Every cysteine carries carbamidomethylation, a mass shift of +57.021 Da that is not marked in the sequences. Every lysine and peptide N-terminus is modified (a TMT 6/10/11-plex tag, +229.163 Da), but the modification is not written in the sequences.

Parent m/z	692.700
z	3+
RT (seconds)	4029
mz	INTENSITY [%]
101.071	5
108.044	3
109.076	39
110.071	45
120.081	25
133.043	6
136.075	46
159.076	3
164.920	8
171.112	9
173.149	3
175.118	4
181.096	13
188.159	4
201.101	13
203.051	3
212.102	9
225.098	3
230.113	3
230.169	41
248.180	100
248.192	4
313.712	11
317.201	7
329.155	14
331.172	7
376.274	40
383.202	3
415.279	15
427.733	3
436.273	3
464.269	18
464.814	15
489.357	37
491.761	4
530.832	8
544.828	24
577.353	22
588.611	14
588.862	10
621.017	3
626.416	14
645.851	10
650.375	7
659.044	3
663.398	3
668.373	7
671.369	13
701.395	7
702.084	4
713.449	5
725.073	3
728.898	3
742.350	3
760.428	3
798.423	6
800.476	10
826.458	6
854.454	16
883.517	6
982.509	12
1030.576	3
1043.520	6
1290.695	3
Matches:
1. SFINYQFM[+15.9949]SSHIK	99%
Modifications: oxidation on M8; Elemental formula: C90[13C]8H148N20[15N]2O25S; Calculated monoisotopic mass: 2075.0916 Da; Share of listed intensity explained: 48%; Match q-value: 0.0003; Measured neutral mass: 2075.078 Da
Assignments: 136.075 (Y immonium); 110.071 (H immonium); 230.169 (cleaved tag); 376.274 (y1); 489.357 (y2); 120.081 (F immonium); 577.353 (b3); 464.269 (b2); 854.454 (b5); 626.416 (y3); 671.369 (parent-CH4SO+++); 982.509 (b6); 313.712 (y3++); 800.476 (y5); 317.201 (b1); 826.458 (a5); 883.517 (y6-CH4SO); 713.449 (y4); 101.071 (Q immonium); 436.273 (a2)

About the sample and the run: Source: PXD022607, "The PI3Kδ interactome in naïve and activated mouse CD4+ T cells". The sample is from Mus musculus. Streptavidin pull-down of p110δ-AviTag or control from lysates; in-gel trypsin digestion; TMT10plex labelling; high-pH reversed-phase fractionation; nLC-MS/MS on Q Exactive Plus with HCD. Recorded for this sample: material: CD4+ T cell blasts; extract: streptavidin affinity purification; mixed: p110δ-AviTag vs control pull-down, unstimulated vs TCR-stimulated. Proteins were cut into peptides with trypsin. Peptides were fragmented with HCD and the spectra were recorded on Q Exactive Plus.